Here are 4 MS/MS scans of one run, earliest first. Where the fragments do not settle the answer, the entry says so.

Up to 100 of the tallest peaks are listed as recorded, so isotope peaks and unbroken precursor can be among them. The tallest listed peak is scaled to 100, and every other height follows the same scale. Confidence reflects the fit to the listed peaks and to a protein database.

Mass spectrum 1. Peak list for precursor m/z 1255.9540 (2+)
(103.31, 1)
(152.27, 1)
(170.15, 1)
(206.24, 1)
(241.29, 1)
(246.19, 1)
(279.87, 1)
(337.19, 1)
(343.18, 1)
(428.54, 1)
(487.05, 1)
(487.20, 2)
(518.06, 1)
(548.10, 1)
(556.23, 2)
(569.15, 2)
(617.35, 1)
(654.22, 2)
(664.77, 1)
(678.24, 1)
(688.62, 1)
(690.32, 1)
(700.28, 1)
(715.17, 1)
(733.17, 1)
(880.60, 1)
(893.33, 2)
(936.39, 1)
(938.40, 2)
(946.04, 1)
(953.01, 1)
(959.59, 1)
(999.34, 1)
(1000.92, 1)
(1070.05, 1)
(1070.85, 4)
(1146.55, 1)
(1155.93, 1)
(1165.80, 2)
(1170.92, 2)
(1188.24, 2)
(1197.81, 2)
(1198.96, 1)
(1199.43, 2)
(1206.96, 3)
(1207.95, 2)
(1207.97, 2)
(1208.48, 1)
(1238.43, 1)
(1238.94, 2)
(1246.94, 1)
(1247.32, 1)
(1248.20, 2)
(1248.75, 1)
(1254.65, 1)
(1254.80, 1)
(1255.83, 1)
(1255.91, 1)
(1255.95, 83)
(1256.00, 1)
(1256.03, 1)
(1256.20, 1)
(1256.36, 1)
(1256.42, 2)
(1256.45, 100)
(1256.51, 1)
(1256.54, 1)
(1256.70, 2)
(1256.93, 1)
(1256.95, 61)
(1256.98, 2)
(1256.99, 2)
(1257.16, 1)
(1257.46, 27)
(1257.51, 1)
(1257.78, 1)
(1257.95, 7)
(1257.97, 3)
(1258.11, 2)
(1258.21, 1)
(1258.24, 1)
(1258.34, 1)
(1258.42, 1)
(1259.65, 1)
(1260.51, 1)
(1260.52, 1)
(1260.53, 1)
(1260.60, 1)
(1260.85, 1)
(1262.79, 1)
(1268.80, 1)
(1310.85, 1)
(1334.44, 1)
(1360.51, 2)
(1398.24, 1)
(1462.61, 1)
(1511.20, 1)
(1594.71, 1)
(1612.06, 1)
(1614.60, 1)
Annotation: 893.33 is y7; 654.22 is b6; 936.39 is b9; 1360.51 is b12; 556.23 is b6-H3PO4; 1206.96 is prec-H3PO4++; 1246.94 is prec-H2O++; 1255.95 is prec++
Peptide: NGSLDS(ph)PGKQDT(ph)EEDEEEDEK - possible / NGS(ph)LDSPGKQDT(ph)EEDEEEDEK - unlikely

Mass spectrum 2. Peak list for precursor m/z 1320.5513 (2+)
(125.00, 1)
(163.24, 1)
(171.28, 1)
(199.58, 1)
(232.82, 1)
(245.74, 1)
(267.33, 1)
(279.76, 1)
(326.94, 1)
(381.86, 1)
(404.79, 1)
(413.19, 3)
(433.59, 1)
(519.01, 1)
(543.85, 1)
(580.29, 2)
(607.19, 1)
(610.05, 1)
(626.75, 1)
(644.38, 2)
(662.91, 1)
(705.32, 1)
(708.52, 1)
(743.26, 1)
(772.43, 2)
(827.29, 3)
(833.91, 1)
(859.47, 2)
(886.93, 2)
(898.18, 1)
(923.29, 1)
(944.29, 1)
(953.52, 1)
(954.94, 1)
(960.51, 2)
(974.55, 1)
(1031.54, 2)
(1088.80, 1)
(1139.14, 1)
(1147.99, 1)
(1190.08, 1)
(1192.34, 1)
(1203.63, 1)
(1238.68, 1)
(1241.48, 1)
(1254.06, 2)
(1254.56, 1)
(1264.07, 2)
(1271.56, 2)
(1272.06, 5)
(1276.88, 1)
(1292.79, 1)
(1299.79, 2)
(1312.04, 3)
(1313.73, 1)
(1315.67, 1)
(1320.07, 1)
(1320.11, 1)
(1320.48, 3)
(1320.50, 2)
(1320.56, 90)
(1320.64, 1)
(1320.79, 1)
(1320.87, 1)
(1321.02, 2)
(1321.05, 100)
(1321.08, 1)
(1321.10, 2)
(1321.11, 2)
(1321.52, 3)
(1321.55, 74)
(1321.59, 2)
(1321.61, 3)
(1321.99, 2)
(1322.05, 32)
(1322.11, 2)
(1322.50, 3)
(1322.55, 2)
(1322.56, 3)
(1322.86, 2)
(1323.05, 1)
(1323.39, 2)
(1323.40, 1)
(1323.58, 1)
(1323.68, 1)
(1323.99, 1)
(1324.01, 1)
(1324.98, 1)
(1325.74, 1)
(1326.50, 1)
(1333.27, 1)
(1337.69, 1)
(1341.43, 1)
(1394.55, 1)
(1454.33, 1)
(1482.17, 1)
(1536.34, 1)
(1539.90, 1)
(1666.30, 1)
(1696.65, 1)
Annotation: 644.38 is y5; 772.43 is y6; 859.47 is y7; 960.51 is y8; 1031.54 is y9; 1203.63 is y11; 1271.56 is prec-H3PO4++; 1312.04 is prec-NH3++; 1320.56 is prec++; 1272.06 is prec-H3PO4++ isotope
Peptide: M(ox)AEESSSSSSSSS(ph)PTAATSQQQQLK - possible / M(ox)AEESSSSSSSS(ph)SPTAATSQQQQLK - unlikely / M(ox)AEESSSSSSS(ph)SSPTAATSQQQQLK - unlikely

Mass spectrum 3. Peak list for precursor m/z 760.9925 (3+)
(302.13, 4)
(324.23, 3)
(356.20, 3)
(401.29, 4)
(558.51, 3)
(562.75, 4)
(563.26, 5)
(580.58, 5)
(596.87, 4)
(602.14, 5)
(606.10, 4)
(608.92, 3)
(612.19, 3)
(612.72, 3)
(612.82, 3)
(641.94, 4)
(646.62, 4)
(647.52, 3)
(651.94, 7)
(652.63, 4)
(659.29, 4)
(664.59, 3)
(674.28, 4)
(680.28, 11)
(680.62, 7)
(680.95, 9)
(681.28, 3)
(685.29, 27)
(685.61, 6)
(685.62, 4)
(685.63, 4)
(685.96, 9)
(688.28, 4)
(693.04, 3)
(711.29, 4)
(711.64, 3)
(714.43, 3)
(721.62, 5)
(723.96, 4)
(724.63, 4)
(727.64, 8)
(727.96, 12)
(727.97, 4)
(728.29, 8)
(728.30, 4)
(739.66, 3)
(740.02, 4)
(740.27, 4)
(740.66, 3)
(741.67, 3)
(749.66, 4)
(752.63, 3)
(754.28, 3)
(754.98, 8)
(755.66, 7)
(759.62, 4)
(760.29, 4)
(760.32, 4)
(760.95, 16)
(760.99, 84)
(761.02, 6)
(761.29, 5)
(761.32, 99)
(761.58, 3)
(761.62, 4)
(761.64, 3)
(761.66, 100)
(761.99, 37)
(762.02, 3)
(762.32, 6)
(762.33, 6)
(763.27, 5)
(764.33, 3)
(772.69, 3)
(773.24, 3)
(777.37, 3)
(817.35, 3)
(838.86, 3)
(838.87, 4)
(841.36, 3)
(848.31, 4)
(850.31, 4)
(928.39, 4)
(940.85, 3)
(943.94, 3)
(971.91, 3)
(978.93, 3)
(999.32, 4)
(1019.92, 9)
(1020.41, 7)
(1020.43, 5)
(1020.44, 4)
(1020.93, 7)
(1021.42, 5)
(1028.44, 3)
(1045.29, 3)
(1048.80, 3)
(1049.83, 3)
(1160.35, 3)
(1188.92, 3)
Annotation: 401.29 is y3; 714.43 is y6; 1019.92 is y16++; 680.28 is y16+++; 850.31 is b7; 848.31 is b13++; 940.85 is b15++; 739.66 is prec-CH4SO+++; 754.98 is prec-H2O+++; 760.99 is prec+++; 680.62 is y16+++ isotope; 680.95 is y16+++ 2nd isotope; 681.28 is y16+++ 3rd isotope; 761.32 is prec+++ isotope; 1020.41 is y16++ isotope; 1020.43 is y16++ isotope; 1020.93 is y16++ 2nd isotope
Peptide: LESEM(ox)EDAY(ph)HEHQANLLR - probable

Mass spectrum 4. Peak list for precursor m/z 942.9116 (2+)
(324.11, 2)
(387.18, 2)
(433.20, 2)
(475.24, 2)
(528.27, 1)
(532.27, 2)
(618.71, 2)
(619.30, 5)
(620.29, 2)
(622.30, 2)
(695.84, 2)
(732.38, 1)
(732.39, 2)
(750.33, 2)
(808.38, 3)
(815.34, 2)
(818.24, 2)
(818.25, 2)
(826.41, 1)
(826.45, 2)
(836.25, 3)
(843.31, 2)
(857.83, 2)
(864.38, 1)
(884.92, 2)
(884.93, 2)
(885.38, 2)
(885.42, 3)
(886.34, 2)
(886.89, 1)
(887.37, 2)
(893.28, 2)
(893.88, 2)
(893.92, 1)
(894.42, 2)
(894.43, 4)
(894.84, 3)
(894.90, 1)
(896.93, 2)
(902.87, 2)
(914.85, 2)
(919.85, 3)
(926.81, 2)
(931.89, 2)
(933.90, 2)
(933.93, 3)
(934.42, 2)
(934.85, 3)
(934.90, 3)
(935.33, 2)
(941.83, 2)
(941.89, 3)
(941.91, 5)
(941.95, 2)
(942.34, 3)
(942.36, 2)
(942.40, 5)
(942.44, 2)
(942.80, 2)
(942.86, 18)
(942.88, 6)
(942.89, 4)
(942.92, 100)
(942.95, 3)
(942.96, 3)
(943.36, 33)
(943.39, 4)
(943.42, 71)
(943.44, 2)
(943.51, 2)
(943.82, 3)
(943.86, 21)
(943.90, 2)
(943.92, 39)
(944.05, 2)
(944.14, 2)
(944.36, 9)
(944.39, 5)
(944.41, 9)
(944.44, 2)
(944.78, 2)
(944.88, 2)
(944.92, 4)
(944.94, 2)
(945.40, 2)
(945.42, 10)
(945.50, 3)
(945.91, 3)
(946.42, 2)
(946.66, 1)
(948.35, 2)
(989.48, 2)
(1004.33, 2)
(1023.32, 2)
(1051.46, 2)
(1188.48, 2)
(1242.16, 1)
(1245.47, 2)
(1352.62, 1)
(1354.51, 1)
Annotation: 433.20 is y3; 532.27 is y4; 619.30 is y5; 732.39 is y6; 989.48 is y8; 528.27 is b5; 893.92 is prec-H3PO4++; 933.90 is prec-H2O++; 942.92 is prec++; 894.42 is prec-H3PO4++ isotope
Peptide: IPSTENSS(ph)QEISVEER - possible / IPSTENS(ph)SQEISVEER - unlikely

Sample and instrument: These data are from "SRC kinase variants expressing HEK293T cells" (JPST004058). Derived from Homo sapiens. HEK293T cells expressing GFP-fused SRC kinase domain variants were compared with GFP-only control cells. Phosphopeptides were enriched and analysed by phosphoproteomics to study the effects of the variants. The sample: strain: HEK293T; material: cell lysate; extract: TiO2 phosphopeptide enrichment. Protein cleavage by trypsin.